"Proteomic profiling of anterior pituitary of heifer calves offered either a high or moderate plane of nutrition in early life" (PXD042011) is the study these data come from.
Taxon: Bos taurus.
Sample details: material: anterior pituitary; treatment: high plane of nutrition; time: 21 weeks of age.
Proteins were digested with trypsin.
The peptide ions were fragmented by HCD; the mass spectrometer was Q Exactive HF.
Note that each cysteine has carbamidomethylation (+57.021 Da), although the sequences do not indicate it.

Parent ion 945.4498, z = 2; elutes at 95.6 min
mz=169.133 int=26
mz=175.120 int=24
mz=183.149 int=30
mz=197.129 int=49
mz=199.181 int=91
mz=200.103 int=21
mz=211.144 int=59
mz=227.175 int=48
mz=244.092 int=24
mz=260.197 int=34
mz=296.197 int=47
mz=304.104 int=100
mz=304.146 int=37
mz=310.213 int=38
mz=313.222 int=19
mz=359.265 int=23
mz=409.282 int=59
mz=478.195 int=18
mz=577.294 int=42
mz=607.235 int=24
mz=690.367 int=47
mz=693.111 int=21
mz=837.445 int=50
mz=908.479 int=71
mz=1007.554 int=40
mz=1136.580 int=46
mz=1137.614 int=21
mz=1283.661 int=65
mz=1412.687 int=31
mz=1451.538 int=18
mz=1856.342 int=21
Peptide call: FSDQEFEVAFLSSVER (99%)
PTMs: none; Theoretical neutral mass: 1888.8843 Da; Precursor error: +0.4 ppm; Matched intensity: 37%; Cleavages seen: 9 of 15; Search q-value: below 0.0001; Source protein: GDP-Man:Man(3)GlcNAc(2)-PP-Dol alpha-1,2-mannosyltransferase (ALG11, A0AAA9T257); Measured neutral mass: 1888.885 Da
Fragment annotation: 175.12 (y(1)), 478.20 (b(4)), 577.29 (y(5)), 607.24 (b(5)), 690.37 (y(6)), 837.45 (y(7)), 908.48 (y(8)), 1007.55 (y(9)), 1136.58 (y(10)), 1283.66 (y(11)), 1412.69 (y(12))